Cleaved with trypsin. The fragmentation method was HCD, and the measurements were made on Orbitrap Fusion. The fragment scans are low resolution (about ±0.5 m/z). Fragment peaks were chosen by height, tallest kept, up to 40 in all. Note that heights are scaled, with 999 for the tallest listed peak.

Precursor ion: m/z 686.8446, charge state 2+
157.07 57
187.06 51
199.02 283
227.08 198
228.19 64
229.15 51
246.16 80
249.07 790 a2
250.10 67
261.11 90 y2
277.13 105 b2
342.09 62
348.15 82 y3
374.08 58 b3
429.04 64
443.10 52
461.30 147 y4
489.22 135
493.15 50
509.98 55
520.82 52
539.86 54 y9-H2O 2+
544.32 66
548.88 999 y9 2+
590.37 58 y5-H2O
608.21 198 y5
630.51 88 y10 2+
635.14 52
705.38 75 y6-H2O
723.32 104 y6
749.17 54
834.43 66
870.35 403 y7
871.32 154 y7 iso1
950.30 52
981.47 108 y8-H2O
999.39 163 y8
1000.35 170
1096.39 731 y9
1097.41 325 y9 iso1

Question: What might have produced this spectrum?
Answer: IYPEFDFLSNK
ID confidence: very high
Alternative assignments: nothing close

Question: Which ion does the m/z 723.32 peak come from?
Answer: The ion y6 gives the peak at m/z 723.32; it corresponds to the last 6 residues (DFLSNK), charge 1+.

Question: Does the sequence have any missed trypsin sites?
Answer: No missed cleavages.

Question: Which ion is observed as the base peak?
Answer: You are looking at y9 2+ at m/z 548.88, which corresponds to the last 9 residues (PEFDFLSNK), charge 2+.

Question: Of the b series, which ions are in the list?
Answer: b2 and b3.